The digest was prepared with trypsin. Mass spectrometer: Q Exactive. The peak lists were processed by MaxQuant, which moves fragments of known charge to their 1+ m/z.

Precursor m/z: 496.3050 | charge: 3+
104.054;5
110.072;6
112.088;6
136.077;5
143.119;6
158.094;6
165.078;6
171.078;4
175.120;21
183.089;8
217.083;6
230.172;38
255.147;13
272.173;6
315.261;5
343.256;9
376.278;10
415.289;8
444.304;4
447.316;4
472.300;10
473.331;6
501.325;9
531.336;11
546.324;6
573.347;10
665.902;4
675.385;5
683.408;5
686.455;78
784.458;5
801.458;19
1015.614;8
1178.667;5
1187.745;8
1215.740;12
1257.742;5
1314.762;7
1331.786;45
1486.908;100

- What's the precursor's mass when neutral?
  The m/z less the proton mass (1.00728), all multiplied by 3, is 1485.893 Da.

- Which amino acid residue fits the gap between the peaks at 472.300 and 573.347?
  Delta = 101.047; match: threonine (T) (residue mass 101.048).

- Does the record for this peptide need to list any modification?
  Yes. What should be reported: a TMT 6/10/11-plex tag on the N-terminus and a TMT 6/10/11-plex tag on K7.

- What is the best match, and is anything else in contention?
  * [TMT6plex]-LETLDGK[TMT6plex]PR (confidence 99%)

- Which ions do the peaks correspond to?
  1486.908 precursor, 686.455 y4, 230.172 tag ion, 175.120 y1, 801.458 b5, 255.147 y2-17, 1215.740 b7, 573.347 b3, 472.300 b2, 343.256 b1, 1015.614 y7, 1187.745 a7, 158.094 y1-17, 272.173 y2, 112.088 imm R-17, 315.261 a1, 784.458 y5-17, 444.304 a2

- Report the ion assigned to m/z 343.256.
  What appears at m/z 343.256 is b1, namely the first residue (L), charge 1+.

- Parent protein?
  Negative regulator of sigma24 activity (rseB, Q0K8M7), residues 95 to 103.